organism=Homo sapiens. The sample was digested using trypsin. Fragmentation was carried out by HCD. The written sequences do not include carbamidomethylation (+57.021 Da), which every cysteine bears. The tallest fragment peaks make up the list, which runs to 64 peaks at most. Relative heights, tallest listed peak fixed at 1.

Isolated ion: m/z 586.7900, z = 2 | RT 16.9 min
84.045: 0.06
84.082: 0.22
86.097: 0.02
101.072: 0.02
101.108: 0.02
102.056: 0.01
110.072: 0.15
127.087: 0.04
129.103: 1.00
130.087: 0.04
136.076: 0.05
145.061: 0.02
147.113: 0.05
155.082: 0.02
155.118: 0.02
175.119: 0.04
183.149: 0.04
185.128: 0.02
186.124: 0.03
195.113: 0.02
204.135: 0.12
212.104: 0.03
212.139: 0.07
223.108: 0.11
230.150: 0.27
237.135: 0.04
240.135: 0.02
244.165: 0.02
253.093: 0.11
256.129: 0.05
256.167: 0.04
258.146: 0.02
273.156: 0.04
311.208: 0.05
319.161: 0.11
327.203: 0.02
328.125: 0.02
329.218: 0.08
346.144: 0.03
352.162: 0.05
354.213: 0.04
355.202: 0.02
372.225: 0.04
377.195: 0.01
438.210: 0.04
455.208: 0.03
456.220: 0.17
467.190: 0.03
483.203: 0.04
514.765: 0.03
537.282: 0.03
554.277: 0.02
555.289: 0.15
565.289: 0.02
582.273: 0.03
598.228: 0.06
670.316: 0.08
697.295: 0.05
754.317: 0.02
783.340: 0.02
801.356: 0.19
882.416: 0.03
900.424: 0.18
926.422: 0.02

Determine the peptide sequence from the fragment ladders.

Precursor m/z 586.7900, charge 2+, neutral mass 1171.565 Da.

With water plus a proton (19.018) as the starting point, the y ladder from the C-terminus reads:
y1 147.113: +128.095 = K
y2 204.135: +57.022 = G
y3 319.161: +115.026 = D
y4 456.220: +137.059 = H
y5 555.289: +99.069 = V
y6 670.316: +115.027 = D
y7 801.356: +131.040 = M
y8 900.424: +99.068 = V
Last y ion to MH+: 272.15 = an unresolved gap

b ions in order from the N-terminus, measured from a proton (1.007):
b(n) 145.061: +144.054 = tentatively G + S, order unknown
b(n) 273.156: +128.095 = K
b(n) 372.225: +99.069 = V

Reading, N- to C-terminus: <144.054>KVMDVHDGK (unresolved stretches are given as masses).

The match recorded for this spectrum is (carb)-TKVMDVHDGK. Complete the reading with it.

144.054 = (carb)-T (calculated 144.053)
The peptide's calculated mass is 1171.566 Da.

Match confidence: 0.99
Peak labels: 129.10 y1-H2O, 84.08 K-NH3 immonium, 801.36 y7, 900.42 y8, 456.22 y4, 110.07 H immonium, 555.29 y5, 204.14 y2, 319.16 y3, 670.32 y6, 256.13 b2-NH3, 147.11 y1, 352.16 internal DVH, 273.16 b2, 438.21 y4-H2O, 130.09 y1-NH3, 483.20 internal MDVH, 372.23 b3, 354.21 b3-H2O, 346.14 internal VMD, 186.12 y2-H2O, 882.42 y8-H2O, 537.28 y5-H2O, 467.19 internal DVHD, 514.77 y9 2+, 783.34 y7-H2O, 355.20 b3-NH3, 145.06 b1, 101.11 K immonium